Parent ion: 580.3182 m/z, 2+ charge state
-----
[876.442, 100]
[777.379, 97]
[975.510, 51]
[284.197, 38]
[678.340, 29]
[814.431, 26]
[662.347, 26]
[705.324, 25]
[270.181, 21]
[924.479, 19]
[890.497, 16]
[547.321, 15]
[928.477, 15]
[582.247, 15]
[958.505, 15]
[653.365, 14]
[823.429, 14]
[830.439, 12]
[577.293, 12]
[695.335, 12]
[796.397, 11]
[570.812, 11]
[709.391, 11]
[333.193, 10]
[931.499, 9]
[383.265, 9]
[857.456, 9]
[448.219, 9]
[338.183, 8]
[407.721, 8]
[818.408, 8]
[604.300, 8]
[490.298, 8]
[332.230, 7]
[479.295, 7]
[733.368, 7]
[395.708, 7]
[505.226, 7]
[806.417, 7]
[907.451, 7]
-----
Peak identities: 547.321 -> y(5); 662.347 -> y(6) +D; 777.379 -> y(7) +D; 876.442 -> y(8) +V; 975.510 -> y(9) +V; 284.197 -> b(3) +ALV; 383.265 -> b(4) +V
Match: ALVVDDSLTAR
ID confidence: 99%
PTMs: none | Elemental formula: C49H86N14O18 | Explained intensity: 46% | Bonds covered: 5 of 10
Probable co-eluting peptide: GKEFQDITNETFKGK/3 at m/z 581.30, with 332.230 -> y(3); 479.295 -> y(4); 705.324 -> b(6); 709.391 -> y(6); 818.408 -> b(7); 823.429 -> y(7); 924.479 -> y(8)

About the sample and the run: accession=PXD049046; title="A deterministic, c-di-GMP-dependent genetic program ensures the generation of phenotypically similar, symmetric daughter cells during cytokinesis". The sample was prepared from Myxococcus xanthus. The sample: material: cells; treatment: biotin 100 µM and cephalexin 35 µg/ml; time: 4 h; medium: 1% CTT liquid medium; extract: streptavidin enrichment of biotinylated proteins, on-bead tryptic digest. Proteins were proteolysed with trypsin. Peptides were fragmented with HCD and the spectra were recorded on Orbitrap Exploris 480.